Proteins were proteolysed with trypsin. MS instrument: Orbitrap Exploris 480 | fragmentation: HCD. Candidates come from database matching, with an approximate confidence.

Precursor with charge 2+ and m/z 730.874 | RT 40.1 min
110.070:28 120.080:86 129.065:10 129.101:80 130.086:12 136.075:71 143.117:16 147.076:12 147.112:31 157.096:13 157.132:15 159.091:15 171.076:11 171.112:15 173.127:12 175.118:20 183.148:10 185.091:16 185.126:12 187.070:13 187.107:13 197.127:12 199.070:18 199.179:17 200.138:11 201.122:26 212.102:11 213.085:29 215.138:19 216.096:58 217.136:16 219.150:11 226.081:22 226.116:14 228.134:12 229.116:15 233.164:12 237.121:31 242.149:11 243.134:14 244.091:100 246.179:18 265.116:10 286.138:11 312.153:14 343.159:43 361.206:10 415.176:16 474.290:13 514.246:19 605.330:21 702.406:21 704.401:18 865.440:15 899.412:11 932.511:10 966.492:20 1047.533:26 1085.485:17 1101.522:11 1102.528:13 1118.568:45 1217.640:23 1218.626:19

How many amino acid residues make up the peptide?
Its length is 13 residues.

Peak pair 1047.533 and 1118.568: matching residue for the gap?
Delta = 71.035; match: alanine (A) (residue mass 71.037).

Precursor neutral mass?
M = (m/z − 1.00728) × 2 = 1459.733 Da.

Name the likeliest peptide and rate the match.
NEVADEVVMLDVK, almost certain, 99%

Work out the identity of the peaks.
129.101: y1-H2O, 130.086: y1-NH3, 147.112: y1, 216.096: a2, 226.081: b2-H2O, 244.091: b2, 246.179: y2, 286.138: int. VAD, 343.159: b3, 361.206: y3, 415.176: int. EVAD, 474.290: y4, 605.330: y5, 704.401: y6, 932.511: y8, 1047.533: y9, 1118.568: y10, 1217.640: y11